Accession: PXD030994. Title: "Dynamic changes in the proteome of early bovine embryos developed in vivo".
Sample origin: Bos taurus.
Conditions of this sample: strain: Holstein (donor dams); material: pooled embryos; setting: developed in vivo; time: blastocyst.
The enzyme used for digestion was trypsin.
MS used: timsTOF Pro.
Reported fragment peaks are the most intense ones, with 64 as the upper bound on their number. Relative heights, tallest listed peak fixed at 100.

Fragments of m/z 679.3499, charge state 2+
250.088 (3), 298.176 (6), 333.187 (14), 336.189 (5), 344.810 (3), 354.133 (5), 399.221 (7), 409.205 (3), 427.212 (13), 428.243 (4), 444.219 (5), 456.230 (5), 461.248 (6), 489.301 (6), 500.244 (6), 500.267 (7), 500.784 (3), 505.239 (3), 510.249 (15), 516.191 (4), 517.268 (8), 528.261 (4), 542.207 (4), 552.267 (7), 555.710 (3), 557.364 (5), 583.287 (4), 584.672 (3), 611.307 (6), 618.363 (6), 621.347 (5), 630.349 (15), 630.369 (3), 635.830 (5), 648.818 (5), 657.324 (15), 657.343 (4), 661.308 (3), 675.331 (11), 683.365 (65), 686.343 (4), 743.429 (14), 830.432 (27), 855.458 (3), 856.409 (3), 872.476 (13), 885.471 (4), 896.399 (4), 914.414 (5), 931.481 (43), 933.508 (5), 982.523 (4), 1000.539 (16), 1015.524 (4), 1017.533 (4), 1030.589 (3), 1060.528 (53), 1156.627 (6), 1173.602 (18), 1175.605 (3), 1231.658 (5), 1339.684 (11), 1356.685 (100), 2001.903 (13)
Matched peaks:
y6 683.37
y9 1060.53
y8 931.48
y7 830.43
y10 1173.60
b6-H2O 657.32
b5-H2O 510.25
y6-H2O++ 333.19
b4 427.21
b6 675.33
a5 500.27
a4 399.22
b3 298.18
y11++ 635.83
b5 528.26
b4-H2O 409.21
Top candidate: SPIETFPNDPIK 99%
Monoisotopic mass: 1356.6925 Da; Matched intensity: 46%; Bonds covered: 6 of 11; Protein match: Prostatic acid phosphatase (ACP3, A6H730); Taxon: Bos taurus; Order taken from the database: P7-K12